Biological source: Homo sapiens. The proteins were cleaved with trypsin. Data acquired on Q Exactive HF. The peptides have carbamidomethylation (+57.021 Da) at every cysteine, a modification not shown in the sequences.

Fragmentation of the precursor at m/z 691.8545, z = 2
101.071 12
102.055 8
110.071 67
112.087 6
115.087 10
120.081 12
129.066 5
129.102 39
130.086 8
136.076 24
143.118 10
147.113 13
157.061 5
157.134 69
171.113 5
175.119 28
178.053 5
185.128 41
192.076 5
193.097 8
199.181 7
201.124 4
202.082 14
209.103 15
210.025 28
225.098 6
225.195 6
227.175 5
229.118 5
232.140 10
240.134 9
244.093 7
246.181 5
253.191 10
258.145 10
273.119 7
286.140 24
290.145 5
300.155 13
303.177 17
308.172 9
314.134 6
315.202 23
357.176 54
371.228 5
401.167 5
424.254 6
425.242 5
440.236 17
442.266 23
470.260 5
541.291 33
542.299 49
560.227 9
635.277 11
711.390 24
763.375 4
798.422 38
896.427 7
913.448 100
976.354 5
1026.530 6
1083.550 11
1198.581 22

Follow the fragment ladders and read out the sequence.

Precursor m/z 691.8545 at 2+ works out to 1381.694 Da neutral mass.

y ladder, read from the C-terminal end, beginning with water plus a proton (19.018):
y1 175.119: +156.101 = R
y2 232.140: +57.021 = G
y3 303.177: +71.037 = A
y4 440.236: +137.059 = H
y ion 711.390: +271.154 = a stretch that the mass alone does not identify
y ion 798.422: +87.032 = S
y ion 913.448: +115.026 = maybe D
y ion 1026.530: +113.082 = L/I
y ion 1083.550: +57.020 = G
y ion 1198.581: +115.031 = D
Taking the last y ion from MH+ leaves 184.12 = a gap that may be A + L/I (this step gives no order)

Reading from the N-terminal end, the b series starts at a proton (1.007):
b2 185.128: +184.121 = a gap that may be A + L/I (this step gives no order)
b3 300.155: +115.027 = D
b4 357.176: +57.021 = G
b5 470.260: +113.084 = L/I

Reading, N- to C-terminus: {184.121}DGL{115.026}S{271.154}HAGR (unresolved stretches are given as masses). I and L are not distinguished.

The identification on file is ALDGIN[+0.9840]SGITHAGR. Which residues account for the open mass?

- AL: calculated 184.121, observed 184.121
- N[+0.9840]: calculated 115.027, observed 115.026
- GIT: calculated 271.153, observed 271.154
The peptide's calculated mass is 1381.695 Da.

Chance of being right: 99%
Explained peaks: {"y1": 175.119, "y2": 232.140, "y3": 303.177, "y4": 440.236, "y7": 711.390, "y8": 798.422, "y9": 913.448, "y10": 1026.530, "y11": 1083.550, "y12": 1198.581, "b2": 185.128, "b3": 300.155, "b4": 357.176, "b5": 470.260, "y9-NH3": 896.427, "a2": 157.134, "a5": 442.266, "int(AG-CO)": 101.071, "int(AG)": 129.066, "int(GI-CO)": 143.118, "int(GI)": 171.113, "int(LD-CO)": 201.124, "int(HA)": 209.103, "int(LD)": 229.118, "int(SGI-H2O)": 240.134, "int(SGI)": 258.145, "int(LDG)": 286.140, "int(DGIN[+0.9840])": 401.167, "Imm-H": 110.071, "Imm-R-NH3": 112.087}